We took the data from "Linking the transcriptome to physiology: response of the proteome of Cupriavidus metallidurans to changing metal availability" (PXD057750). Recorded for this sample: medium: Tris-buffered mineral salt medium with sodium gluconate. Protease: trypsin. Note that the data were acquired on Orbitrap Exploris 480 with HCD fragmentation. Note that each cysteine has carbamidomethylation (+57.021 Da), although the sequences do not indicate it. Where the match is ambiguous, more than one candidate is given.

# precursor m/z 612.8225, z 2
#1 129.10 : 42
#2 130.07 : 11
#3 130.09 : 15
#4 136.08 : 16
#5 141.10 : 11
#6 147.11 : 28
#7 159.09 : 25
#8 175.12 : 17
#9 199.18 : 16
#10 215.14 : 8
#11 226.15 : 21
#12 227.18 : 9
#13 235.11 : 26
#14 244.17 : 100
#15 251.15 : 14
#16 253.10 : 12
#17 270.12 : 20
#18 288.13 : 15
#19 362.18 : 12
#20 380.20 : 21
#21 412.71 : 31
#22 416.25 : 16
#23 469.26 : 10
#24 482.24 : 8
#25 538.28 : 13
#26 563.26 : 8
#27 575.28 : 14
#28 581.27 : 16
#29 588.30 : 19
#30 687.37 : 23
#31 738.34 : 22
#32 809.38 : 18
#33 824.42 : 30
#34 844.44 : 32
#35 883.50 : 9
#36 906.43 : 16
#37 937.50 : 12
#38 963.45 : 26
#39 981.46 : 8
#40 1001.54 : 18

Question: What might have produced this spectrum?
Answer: {"WTIHVGDTAPK": 0.99}

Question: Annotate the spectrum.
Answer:
147.11: y1 +K
244.17: y2 +P
416.25: y4 +TA
588.30: y6 +GD
687.37: y7 +V
824.42: y8 +H
412.71: y8++
937.50: y9 +I
469.26: y9++
288.13: b2 +WT
538.28: b4 +IH
809.38: b7 +VGD
981.46: b9 +TA
129.10: y1-H2O
130.09: y1-NH3
226.15: y2-H2O
270.12: b2-H2O
963.45: b9-H2O
482.24: b9-H2O++
215.14: int TI
251.15: int IH
159.09: imm. W

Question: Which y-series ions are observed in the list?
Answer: y1, y2, y4, y6, y7, y8 and y9.